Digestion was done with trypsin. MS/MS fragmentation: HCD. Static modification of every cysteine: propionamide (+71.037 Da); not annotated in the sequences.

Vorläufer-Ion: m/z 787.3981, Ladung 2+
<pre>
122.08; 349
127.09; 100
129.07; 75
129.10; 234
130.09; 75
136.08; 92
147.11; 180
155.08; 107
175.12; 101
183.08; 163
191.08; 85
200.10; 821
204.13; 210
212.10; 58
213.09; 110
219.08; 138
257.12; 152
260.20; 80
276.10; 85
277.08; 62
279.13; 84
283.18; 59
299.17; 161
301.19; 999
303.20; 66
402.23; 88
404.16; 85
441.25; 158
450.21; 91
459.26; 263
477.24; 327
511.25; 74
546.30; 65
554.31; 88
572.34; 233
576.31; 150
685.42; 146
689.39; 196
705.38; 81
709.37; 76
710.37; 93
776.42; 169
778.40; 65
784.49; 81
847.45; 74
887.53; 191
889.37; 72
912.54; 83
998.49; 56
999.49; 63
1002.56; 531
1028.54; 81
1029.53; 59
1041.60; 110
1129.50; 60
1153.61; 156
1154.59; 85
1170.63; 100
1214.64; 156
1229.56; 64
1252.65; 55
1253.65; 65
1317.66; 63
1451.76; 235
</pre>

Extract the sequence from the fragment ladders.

The precursor at m/z 787.3981 with charge 2+ has a neutral mass of 1572.782 Da.

y series, read from the C-terminus, beginning at water plus a proton (19.018):
y1 147.11: +128.09 = K
y2 204.13: +57.02 = G
y3 301.19: +97.06 = P
y4 402.23: +101.04 = T
y5 459.26: +57.03 = G
y6 572.34: +113.08 = L/I
y7 685.42: +113.08 = L/I
y8 784.49: +99.07 = V
y9 912.54: +128.05 = Q
y10 1041.60: +129.06 = E
y11 1170.63: +129.03 = E
y12 1317.66: +147.03 = M(+15.99)
End of the y ladder to MH+: 256.13 = maybe Q + Q

b fragments, read from the N-terminus, starting with one proton (1.007):
b? 129.07: +128.06 = a gap consistent with Q, or A + G
b? 257.12: +128.05 = Q
b? 404.16: +147.04 = M(+15.99)
b? 889.37: +485.21 = an unassigned stretch

Partial sequence: {128.06}QM[+15.9949]EEQVLLGTPGK. Read L as L or I.

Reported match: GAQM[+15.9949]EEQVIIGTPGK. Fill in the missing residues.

128.06: GA, 128.059 by calculation
Calculated mass 1572.782 Da; observed 1572.782 Da.

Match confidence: 0.99
Matched peaks:
b2 129.07
y1-H2O 129.10
y1-NH3 130.09
y1 147.11
y2 204.13
b3 257.12
y3-H2O 283.18
y3 301.19
y4 402.23
b4 404.16
y5-H2O 441.25
y5 459.26
y6 572.34
y7 685.42
parent-H2O++ 778.40
y8 784.49
b8 889.37
y9 912.54
y10 1041.60
y11-NH3 1153.61
y11 1170.63
y12 1317.66